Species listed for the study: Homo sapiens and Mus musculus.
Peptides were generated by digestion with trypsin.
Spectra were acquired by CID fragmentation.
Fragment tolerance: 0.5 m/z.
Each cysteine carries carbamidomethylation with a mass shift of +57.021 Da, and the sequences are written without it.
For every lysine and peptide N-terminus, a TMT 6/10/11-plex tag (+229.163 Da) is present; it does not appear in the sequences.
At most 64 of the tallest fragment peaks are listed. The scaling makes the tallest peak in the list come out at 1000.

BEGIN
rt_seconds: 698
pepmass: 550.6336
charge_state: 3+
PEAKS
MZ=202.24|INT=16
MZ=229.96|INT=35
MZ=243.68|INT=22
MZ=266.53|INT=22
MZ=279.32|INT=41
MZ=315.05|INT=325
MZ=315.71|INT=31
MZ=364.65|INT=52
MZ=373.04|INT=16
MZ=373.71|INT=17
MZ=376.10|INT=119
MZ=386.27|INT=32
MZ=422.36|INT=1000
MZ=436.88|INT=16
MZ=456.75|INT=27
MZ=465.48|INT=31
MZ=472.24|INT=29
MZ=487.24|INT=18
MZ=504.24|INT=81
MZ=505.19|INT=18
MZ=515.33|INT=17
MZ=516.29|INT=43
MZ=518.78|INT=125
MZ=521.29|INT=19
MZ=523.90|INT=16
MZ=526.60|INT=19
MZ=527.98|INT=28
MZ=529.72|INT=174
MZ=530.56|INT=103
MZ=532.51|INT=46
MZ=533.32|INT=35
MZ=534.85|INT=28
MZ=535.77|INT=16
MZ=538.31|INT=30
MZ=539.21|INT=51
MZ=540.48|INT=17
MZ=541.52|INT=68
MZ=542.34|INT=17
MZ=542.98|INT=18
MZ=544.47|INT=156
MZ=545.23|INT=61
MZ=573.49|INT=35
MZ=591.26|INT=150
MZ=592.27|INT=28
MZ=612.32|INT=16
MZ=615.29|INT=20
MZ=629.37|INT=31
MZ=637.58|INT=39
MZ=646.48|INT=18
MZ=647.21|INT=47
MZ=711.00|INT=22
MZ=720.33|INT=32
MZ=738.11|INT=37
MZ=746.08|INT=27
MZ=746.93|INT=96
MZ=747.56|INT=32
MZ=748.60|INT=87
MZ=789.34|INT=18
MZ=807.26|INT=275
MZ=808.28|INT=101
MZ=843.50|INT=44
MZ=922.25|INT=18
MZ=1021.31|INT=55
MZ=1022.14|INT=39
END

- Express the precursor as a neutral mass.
  1648.879 Da = 3 × (m/z − 1.00728).

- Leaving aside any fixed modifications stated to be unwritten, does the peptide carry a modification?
  No modification to report.

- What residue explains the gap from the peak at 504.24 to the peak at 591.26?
  The gap comes to 87.02. The residue that fits is serine (S), residue mass 87.03.

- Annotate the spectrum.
  422.36 (b5(2+)); 315.05 (b3(2+)); 807.26 (y5); 544.47 (precursor-18(3+)); 591.26 (y3); 376.10 (y1); 808.28 (y5 iso1); 504.24 (y2); 1021.31 (y7); 364.65 (b4(2+)); 843.50 (b5); 1022.14 (y7 iso1); 720.33 (y4); 386.27 (b1); 592.27 (y3 iso1); 505.19 (y2 iso1)

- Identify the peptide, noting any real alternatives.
  RQDVDSESQK
How sure: 0.99
Runners-up: none close

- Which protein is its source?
  Zinc finger CCCH domain-containing protein 13 (Zc3h13, E9Q784, Mus musculus), residues 93 to 102.

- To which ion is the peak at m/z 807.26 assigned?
  m/z 807.26, ion y5, the last 5 residues (SESQK), charge 1+.

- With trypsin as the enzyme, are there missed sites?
  Cleavage was missed after R1, for a total of 1.

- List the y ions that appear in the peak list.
  y1, y2, y3, y4, y5 and y7.